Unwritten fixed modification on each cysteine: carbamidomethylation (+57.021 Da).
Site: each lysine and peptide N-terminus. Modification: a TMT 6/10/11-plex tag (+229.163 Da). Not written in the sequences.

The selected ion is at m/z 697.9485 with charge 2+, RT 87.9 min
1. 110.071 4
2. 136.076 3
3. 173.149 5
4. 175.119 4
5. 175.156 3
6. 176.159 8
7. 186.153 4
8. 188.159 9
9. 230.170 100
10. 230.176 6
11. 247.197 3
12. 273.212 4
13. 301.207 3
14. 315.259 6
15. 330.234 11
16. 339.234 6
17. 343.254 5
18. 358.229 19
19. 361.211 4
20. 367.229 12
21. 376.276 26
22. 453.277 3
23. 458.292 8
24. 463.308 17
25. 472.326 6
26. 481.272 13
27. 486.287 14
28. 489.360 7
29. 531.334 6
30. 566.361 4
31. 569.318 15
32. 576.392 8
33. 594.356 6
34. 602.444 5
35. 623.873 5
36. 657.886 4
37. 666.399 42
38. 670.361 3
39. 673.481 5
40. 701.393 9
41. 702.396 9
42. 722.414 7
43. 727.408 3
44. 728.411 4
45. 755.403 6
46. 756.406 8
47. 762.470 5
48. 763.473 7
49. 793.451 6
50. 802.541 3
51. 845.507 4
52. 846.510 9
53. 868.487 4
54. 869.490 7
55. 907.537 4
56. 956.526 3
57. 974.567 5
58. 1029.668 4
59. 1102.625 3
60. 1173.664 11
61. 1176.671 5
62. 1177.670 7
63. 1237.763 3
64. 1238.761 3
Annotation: 110.071 [imm H], 230.170 [whole tag], 339.234 [a1], 367.229 [b1], 376.276 [y1], 453.277 [a2], 481.272 [b2], 489.360 [y2], 566.361 [a3], 594.356 [b3], 602.444 [y3], 673.481 [y4], 722.414 [b4], 793.451 [b5]
Peptide call: HNIQALLK
Probability correct: 99%
Modified residues: only the fixed ones | Molecular formula: C58[13C]8H113N15[15N]2O15 | Mass error: +1.0 ppm | Explained intensity: 36% | Backbone bonds with an ion: 7 of 7 | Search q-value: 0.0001 | Precursor neutral mass: 1393.882 Da | Order not shown by the fragments: none

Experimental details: Species: Sus scrofa domesticus. The study compares lung proteomes of control pigs and pigs that breathed hydrogen sulfide, using this as a test case for MS2, SPS-MS3 and real-time-search MS3 acquisition of TMT-labelled peptides. All conditions are pooled in one TMT 11-plex, so each run holds a mix of control and H2S samples and differs only in acquisition method. The sample: material: lung tissue; tmt mix: control and hydrogen sulfide inhalation lung samples; fraction: fraction 4. Proteolysis: trypsin. Mass spectrometer: Orbitrap Fusion Lumos. Fragmentation method: HCD.